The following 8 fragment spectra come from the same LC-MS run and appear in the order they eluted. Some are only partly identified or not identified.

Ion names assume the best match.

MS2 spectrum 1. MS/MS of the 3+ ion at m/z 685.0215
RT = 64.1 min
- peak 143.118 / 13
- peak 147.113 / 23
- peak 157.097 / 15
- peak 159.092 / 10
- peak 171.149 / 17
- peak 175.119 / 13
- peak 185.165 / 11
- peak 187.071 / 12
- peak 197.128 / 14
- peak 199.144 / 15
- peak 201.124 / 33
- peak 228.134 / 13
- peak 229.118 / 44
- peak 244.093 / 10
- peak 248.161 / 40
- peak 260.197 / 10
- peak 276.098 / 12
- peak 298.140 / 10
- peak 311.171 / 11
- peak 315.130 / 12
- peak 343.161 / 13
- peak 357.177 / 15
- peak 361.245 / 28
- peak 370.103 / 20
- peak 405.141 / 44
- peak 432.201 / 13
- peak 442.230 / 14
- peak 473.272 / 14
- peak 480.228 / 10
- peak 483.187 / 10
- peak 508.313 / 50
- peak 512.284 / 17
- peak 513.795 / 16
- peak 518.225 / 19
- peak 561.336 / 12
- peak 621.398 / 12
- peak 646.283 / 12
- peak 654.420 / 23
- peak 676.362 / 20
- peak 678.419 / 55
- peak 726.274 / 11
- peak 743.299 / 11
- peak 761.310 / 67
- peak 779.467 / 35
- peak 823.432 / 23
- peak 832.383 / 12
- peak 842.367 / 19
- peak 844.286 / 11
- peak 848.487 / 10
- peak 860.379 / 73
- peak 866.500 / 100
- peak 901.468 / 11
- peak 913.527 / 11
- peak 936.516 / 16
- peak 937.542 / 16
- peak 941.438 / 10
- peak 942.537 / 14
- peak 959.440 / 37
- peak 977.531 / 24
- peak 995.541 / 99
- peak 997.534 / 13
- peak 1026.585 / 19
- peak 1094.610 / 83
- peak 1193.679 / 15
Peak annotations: 147.113 = y1+ | 159.092 = Imm-W | 171.149 = int. VV-CO | 187.071 = int. GE | 199.144 = int. VV | 201.124 = int. VE-CO | 229.118 = int. VE | 244.093 = int. GAD | 248.161 = y2+ | 276.098 = b2+ | 343.161 = int. GADV | 357.177 = int. GEIG | 361.245 = y3+ | 405.141 = b3+ | 508.313 = y4+ | 518.225 = b4+ | 621.398 = y5+ | 646.283 = b6+ | 678.419 = y6+ | 743.299 = b7-H2O+ | 761.310 = b7+ | 779.467 = y7+ | 832.383 = a8+ | 842.367 = b8-H2O+ | 848.487 = y8-H2O+ | 860.379 = b8+ | 866.500 = y8+ | 941.438 = b9-H2O+ | 959.440 = b9+ | 977.531 = y9-H2O+ | 995.541 = y9+ | 1094.610 = y10+ | 1193.679 = y11+
Sequences that fit:
1) W(+31.99)GEIGADVVVESTGIFLTK - probable, 85%
PTMs: dioxidation on W1
Intensity explained: 71%
Order taken from the database: W1-G2, G5-A6

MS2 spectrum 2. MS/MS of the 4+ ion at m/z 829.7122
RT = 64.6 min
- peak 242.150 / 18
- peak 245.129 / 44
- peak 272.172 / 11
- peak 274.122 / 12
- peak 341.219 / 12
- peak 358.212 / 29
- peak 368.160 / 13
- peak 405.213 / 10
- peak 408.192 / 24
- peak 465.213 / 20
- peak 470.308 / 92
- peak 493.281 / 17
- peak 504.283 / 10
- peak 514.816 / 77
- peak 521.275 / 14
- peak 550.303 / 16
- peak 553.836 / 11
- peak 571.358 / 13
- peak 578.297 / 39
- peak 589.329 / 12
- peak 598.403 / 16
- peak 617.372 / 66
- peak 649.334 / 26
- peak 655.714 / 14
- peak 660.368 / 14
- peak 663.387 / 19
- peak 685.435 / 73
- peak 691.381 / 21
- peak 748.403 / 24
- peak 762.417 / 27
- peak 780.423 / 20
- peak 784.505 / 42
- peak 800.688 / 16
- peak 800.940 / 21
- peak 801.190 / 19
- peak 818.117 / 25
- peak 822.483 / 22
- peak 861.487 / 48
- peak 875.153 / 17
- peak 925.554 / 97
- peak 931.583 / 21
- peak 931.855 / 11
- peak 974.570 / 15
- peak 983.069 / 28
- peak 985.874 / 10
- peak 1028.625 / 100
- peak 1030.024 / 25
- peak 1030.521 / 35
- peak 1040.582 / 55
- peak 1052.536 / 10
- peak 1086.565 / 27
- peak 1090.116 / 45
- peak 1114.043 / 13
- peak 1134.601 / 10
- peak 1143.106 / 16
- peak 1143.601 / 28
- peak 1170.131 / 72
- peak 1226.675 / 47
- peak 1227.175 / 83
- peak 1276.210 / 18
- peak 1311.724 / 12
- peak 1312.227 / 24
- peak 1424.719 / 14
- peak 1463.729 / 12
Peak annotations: 242.150 = int. GIA | 245.129 = int. PF | 274.122 = int. LC(+57.02) | 341.219 = int. GIAV | 358.212 = b3+ | 368.160 = int. FYG | 405.213 = int. YGIA | 408.192 = int. PFY | 465.213 = int. PFYG | 470.308 = y4+ | 493.281 = a4+ | 514.816 = y9++ | 521.275 = b4+ | 550.303 = a5+ | 571.358 = y10++ | 578.297 = b5+ | 598.403 = y5+ | 617.372 = y16+++ | 649.334 = int. PFYGIA | 655.714 = y17+++ | 663.387 = a6+ | 685.435 = y6+ | 691.381 = b6+ | 762.417 = b7+ | 780.423 = y20+++ | 784.505 = y7+ | 800.688 = y28++++ | 800.940 = y28++++ isotope | 801.190 = y28++++ 2nd isotope | 818.117 = y21+++ | 861.487 = b8+ | 925.554 = y16++ | 974.570 = b9+ | 983.069 = y17++ | 985.874 = y26+++ | 1028.625 = y9+ | 1030.024 = b18++ | 1030.521 = b18++ isotope | 1040.582 = y18++ | 1086.565 = b19++ | 1090.116 = y19++ | 1134.601 = b10+ | 1143.106 = b20++ | 1143.601 = b20++ isotope | 1170.131 = y20++ | 1226.675 = y21++ | 1227.175 = y21++ isotope | 1276.210 = y22++ | 1311.724 = y23++ | 1312.227 = y23++ isotope | 1463.729 = b13+
Sequences that fit:
1) LPFYGIAVLC(+57.02)VDDPNVREILPFVSKPVVR isolated at M+3 - secure, 98%
PTMs: carbamidomethylation on C10
Intensity explained: 90%
Order taken from the database: P2-F3, P14-E18, P21-F22, P26-R29

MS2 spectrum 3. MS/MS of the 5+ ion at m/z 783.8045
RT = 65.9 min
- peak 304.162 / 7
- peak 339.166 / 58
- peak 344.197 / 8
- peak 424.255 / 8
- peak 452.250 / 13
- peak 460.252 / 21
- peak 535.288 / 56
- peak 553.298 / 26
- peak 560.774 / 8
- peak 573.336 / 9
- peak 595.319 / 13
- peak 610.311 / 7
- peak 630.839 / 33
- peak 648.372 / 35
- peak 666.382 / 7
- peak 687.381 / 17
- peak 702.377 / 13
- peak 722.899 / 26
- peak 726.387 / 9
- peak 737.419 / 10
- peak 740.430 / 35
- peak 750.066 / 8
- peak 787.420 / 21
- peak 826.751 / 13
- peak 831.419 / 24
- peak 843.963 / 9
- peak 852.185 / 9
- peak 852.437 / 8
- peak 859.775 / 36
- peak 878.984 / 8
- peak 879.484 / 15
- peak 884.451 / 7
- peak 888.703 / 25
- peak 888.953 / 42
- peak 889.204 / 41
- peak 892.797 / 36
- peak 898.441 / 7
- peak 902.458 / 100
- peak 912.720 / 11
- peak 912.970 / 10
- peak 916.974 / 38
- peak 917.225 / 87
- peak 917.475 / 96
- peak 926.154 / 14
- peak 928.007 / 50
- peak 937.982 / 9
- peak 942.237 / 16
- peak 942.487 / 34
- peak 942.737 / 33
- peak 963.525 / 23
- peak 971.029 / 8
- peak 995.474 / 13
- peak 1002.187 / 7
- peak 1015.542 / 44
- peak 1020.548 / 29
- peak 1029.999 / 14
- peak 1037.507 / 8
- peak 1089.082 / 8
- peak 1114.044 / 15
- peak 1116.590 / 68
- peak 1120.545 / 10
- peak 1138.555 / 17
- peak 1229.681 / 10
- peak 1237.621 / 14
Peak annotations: 304.162 = y2+ | 344.197 = b3-H2O+ | 560.774 = b10-H2O++ | 595.319 = y10++ | 610.311 = b11-H2O++ | 630.839 = y11++ | 687.381 = y12++ | 722.899 = y13++ | 726.387 = y20+++ | 750.066 = y21+++ | 787.420 = y14++ | 826.751 = y23+++ | 843.963 = y15++ | 859.775 = y24+++ | 879.484 = y16++ | 892.797 = y25+++ | 928.007 = y17++ | 963.525 = y18++ | 1002.187 = y29+++ | 1020.548 = y19++ | 1029.999 = b19++ | 1037.507 = b9+ | 1089.082 = y20++ | 1114.044 = b21++ | 1120.545 = b10-H2O+ | 1138.555 = b10+ | 1237.621 = b11+
Sequences that fit:
1) FTLFERN(+0.98)GATVVVDDAHNAPALEALATALERFPAER isolated at M+2 - probable, 90%
PTMs: deamidation on N7
Intensity explained: 30%
Order taken from the database: F1-N7, G8-A9, T27-A34, E35-R36

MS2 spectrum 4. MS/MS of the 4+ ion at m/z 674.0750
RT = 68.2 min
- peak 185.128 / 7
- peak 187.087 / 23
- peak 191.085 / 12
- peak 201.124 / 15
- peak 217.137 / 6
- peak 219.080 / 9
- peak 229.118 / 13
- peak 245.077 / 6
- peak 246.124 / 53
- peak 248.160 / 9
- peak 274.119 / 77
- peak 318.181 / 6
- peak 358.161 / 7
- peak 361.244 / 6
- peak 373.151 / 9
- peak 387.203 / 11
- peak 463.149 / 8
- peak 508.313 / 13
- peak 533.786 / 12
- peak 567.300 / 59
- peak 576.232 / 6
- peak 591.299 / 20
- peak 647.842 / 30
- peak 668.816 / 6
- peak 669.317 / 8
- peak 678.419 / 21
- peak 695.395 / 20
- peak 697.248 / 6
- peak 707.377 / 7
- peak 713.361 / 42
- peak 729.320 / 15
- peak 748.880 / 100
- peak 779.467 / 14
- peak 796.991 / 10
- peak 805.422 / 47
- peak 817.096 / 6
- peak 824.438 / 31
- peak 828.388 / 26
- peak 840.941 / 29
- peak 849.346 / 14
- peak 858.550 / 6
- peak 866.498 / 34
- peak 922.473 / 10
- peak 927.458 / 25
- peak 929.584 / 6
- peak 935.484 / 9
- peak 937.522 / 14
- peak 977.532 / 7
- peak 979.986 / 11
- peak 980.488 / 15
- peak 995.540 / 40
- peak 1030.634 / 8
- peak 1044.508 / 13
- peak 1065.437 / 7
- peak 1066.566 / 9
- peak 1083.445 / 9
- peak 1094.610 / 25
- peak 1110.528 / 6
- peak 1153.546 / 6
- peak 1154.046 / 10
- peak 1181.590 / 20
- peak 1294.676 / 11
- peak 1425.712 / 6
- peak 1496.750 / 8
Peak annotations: 185.128 = int. AI | 191.085 = int. SM-CO | 201.124 = int. IS | 219.080 = int. SM | 229.118 = int. LD | 245.077 = int. ED | 246.124 = a2+ | 274.119 = b2+ | 358.161 = int. LDE | 387.203 = b3+ | 463.149 = int. SMED | 533.786 = y9++ | 567.300 = y5+ | 591.299 = y10++ | 647.842 = y11++ | 669.317 = p-H2O++++ | 695.395 = y6+ | 713.361 = y12++ | 748.880 = y13++ | 805.422 = y14++ | 824.438 = y7+ | 840.941 = y15++ | 849.346 = b7+ | 922.473 = y16++ | 937.522 = y8+ | 979.986 = y17++ | 980.488 = y17++ isotope | 1044.508 = y18++ | 1065.437 = b9-H2O+ | 1066.566 = y9+ | 1083.445 = b9+ | 1153.546 = y20++ | 1154.046 = y20++ isotope | 1181.590 = y10+ | 1294.676 = y11+ | 1425.712 = y12+ | 1496.750 = y13+
Sequences that fit:
1) SWISMEDYAIAMLDEIEKPAHSR isolated at M+1 - secure, 99%
PTMs: none
Intensity explained: 69%
Order taken from the database: S1-W2, S4-M5, P19-R23

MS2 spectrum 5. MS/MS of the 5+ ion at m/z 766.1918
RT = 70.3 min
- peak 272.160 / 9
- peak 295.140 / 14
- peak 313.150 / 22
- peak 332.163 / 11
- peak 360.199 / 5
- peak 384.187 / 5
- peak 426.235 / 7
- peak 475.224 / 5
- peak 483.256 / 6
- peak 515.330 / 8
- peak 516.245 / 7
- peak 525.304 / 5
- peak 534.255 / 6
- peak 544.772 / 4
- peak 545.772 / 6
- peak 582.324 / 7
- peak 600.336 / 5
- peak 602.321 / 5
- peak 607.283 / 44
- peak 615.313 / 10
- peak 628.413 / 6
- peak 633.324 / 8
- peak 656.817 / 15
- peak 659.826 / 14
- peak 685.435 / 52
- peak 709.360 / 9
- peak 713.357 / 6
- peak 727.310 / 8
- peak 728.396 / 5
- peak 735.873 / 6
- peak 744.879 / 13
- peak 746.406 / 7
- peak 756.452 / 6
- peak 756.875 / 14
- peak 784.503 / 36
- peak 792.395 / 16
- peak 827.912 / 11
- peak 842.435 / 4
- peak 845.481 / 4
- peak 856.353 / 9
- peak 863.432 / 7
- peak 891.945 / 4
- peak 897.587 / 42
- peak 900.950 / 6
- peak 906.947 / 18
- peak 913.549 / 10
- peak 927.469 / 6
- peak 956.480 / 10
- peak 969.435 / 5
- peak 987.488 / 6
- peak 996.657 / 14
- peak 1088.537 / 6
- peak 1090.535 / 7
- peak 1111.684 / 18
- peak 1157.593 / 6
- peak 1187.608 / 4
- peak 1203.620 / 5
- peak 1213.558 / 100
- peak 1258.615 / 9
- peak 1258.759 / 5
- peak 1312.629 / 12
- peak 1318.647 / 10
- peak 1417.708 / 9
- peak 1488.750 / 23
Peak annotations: 272.160 = int. ASL | 295.140 = int. PSQ-H2O | 313.150 = int. PSQ | 332.163 = b3+ | 360.199 = y3+ | 384.187 = int. APSQ | 426.235 = int. PSQI | 475.224 = y4+ | 525.304 = int. PSQIV | 545.772 = b9++ | 607.283 = y10++ | 656.817 = y11++ | 659.826 = b11++ | 709.360 = b12++ | 713.357 = y12++ | 727.310 = y6+ | 735.873 = b13-H2O++ | 744.879 = b13++ | 756.875 = y13++ | 792.395 = y14++ | 827.912 = y15++ | 856.353 = y7+ | 863.432 = y16++ | 891.945 = b16-H2O++ | 900.950 = b16++ | 906.947 = y17++ | 927.469 = b8+ | 956.480 = y18++ | 969.435 = y8+ | 1090.535 = b9+ | 1203.620 = b10+ | 1213.558 = y10+ | 1312.629 = y11+ | 1318.647 = b11+ | 1417.708 = b12+ | 1488.750 = b13+
Sequences that fit:
1) MVTPDRVQYIDVAPSQIVSAAASLVPFLEHDDANR isolated at M+2 - secure, 99%
PTMs: none
Intensity explained: 61%
Order taken from the database: M1-T3, P4-Q8, P14-Q16, P26-F27, H30-D31, A33-R35

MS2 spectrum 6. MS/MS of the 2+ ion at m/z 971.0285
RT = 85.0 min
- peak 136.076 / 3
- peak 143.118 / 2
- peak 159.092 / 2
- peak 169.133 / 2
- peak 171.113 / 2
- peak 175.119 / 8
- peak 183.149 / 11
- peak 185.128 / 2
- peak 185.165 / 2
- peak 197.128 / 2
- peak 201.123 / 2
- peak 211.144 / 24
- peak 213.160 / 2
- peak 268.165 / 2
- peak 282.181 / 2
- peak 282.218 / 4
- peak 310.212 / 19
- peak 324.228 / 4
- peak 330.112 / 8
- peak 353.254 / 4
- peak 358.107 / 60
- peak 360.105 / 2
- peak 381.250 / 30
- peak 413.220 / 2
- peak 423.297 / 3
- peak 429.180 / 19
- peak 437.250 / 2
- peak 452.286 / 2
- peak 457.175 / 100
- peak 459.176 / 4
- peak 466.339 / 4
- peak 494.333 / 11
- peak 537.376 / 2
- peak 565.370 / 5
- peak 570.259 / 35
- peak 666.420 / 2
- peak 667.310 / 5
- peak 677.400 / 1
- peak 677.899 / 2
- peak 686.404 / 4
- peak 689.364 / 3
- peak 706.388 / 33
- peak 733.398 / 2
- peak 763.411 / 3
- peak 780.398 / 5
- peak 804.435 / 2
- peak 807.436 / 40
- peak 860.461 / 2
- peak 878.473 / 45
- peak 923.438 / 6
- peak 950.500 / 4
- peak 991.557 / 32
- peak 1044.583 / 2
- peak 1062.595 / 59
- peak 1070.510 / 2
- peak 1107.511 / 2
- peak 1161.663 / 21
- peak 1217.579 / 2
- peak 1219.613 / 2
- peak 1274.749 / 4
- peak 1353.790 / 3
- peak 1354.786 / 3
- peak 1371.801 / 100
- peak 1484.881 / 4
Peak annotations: 136.076 = Imm-Y | 143.118 = int. VA-CO | 171.113 = int. VA | 175.119 = y1+ | 183.149 = int. LP-CO | 185.128 = int. AI | 185.165 = int. VL-CO | 211.144 = int. LP | 213.160 = int. VL | 310.212 = int. VLP | 324.228 = int. LPL | 330.112 = a3+ | 358.107 = b3+ | 381.250 = int. PLVA | 423.297 = int. VLPL | 429.180 = a4+ | 437.250 = y3+ | 457.175 = b4+ | 494.333 = int. PLVAI | 565.370 = int. PLVAIA | 570.259 = b5+ | 667.310 = b6+ | 677.400 = y13-H2O++ | 677.899 = y13-H2O++ isotope | 686.404 = y13++ | 689.364 = y6-NH3+ | 706.388 = y6+ | 780.398 = b7+ | 807.436 = y7+ | 860.461 = y8-H2O+ | 878.473 = y8+ | 950.500 = b9+ | 991.557 = y9+ | 1044.583 = y10-H2O+ | 1062.595 = y10+ | 1161.663 = y11+ | 1274.749 = y12+ | 1353.790 = y13-H2O+ | 1354.786 = y13-H2O+ isotope | 1371.801 = y13+ | 1484.881 = y14+
Sequences that fit:
1) C(+39.99)DVVLPLVAIATPATYVR - favoured, 70%

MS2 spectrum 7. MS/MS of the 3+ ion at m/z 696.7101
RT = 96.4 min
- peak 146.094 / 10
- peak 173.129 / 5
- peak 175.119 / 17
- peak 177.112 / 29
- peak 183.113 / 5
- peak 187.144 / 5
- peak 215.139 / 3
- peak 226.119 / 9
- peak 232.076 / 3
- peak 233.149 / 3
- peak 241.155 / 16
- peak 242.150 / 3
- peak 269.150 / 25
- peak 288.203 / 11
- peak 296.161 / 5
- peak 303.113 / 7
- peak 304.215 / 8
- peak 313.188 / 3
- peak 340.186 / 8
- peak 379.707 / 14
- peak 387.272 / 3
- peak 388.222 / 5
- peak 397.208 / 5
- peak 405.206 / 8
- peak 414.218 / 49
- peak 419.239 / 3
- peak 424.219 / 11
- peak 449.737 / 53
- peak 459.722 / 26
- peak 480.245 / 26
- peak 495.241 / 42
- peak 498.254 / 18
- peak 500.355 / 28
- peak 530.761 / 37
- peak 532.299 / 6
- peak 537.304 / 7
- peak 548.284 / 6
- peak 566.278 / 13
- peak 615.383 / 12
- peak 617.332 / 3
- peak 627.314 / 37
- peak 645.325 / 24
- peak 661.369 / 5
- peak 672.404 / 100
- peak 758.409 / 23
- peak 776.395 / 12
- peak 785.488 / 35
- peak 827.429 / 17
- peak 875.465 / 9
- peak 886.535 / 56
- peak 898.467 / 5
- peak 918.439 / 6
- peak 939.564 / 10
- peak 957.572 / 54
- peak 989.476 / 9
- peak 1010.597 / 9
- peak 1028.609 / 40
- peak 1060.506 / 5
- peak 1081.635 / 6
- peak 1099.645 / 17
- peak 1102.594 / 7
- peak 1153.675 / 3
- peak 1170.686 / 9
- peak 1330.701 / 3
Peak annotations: 175.119 = y1+ | 187.144 = int. TL-CO | 215.139 = int. TL | 232.076 = int. C(+57.02)A | 241.155 = a2+ | 269.150 = b2+ | 288.203 = y2+ | 303.113 = int. C(+57.02)AA | 340.186 = b3+ | 387.272 = y3+ | 397.208 = b4+ | 480.245 = b5-H2O+ | 498.254 = b5+ | 500.355 = y4+ | 615.383 = y5+ | 617.332 = a6+ | 627.314 = b6-H2O+ | 645.325 = b6+ | 672.404 = y6+ | 758.409 = b7+ | 785.488 = y7+ | 886.535 = y8+ | 918.439 = b8+ | 939.564 = y9-H2O+ | 957.572 = y9+ | 989.476 = b9+ | 1010.597 = y10-H2O+ | 1028.609 = y10+ | 1060.506 = b10+ | 1081.635 = y11-H2O+ | 1099.645 = y11+ | 1170.686 = y12+
Sequences that fit:
1) (+26.02)-IEAGTFLC(+57.02)AAAATLGDLVLR - favoured, 65%

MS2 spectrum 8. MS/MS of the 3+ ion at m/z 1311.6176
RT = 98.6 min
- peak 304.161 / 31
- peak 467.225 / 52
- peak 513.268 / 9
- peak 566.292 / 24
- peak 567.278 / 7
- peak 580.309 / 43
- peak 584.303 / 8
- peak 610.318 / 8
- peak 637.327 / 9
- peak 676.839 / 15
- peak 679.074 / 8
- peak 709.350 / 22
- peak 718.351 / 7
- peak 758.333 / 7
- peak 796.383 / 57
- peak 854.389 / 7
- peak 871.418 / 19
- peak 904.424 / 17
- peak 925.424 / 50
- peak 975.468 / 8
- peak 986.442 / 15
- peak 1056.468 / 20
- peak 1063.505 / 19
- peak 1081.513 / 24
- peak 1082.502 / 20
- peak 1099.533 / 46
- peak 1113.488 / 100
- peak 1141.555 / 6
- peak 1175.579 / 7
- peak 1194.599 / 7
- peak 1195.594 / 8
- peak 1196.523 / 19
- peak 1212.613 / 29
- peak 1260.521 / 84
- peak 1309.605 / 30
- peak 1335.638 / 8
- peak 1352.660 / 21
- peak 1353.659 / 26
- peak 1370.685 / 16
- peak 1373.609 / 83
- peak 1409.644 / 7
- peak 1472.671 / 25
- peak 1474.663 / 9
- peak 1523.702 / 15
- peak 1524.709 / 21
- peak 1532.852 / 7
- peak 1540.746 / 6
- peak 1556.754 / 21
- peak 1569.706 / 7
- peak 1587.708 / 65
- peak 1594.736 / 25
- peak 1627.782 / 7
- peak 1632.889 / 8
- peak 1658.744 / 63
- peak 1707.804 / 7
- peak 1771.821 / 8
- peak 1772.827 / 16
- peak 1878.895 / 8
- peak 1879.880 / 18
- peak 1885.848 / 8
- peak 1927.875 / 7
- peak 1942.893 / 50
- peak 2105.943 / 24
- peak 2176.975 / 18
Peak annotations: 304.161 = y2+ | 467.225 = y3+ | 513.268 = b5+ | 566.292 = b6-H2O+ | 567.278 = b6-NH3+ | 580.309 = y4+ | 584.303 = b6+ | 637.327 = b7-H2O+ | 709.350 = y5+ | 796.383 = y6+ | 854.389 = b9-NH3+ | 871.418 = b9+ | 925.424 = y7+ | 986.442 = b10+ | 1056.468 = y8+ | 1081.513 = b11-H2O+ | 1082.502 = b11-NH3+ | 1099.533 = b11+ | 1113.488 = y9+ | 1194.599 = b12-H2O+ | 1195.594 = b12-NH3+ | 1196.523 = y10-CH4SO+ | 1212.613 = b12+ | 1260.521 = y10+ | 1309.605 = y11-CH4SO+ | 1352.660 = b14-H2O+ | 1353.659 = b14-NH3+ | 1370.685 = b14+ | 1373.609 = y11+ | 1472.671 = y12+ | 1523.702 = y13-CH4SO+ | 1524.709 = y13-CH4SO+ isotope | 1556.754 = b15+ | 1569.706 = y13-H2O+ | 1587.708 = y13+ | 1594.736 = y14-CH4SO+ | 1627.782 = b16+ | 1658.744 = y14+ | 1771.821 = y15+ | 1772.827 = y15+ isotope | 1878.895 = y17-CH4SO+ | 1885.848 = y16+ | 1942.893 = y17+ | 2105.943 = y18+ | 2176.975 = y19+
Sequences that fit:
1) EVLGNAATDDIISAWAQAYGNLADVLM(+15.99)GMESELYER isolated at M+1 - secure, 99%
PTMs: oxidation on M27
Intensity explained: 88%
Order taken from the database: E1-N5, A7-D9, S13-A14, E35-R36

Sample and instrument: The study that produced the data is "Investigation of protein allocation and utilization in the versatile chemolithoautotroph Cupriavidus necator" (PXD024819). The sample originates from Cupriavidus necator H16. Sample details: strain: H16 (DSM 428); genome: GCA_000009285.2; material: whole cells; setting: chemostat steady state; medium: minimal medium, ammonium limitation (fructose carbon source); dilution rate: 0.20 per hour. Protein digestion was performed with trypsin. Acquisition details: instrument Q Exactive HF, fragmentation HCD.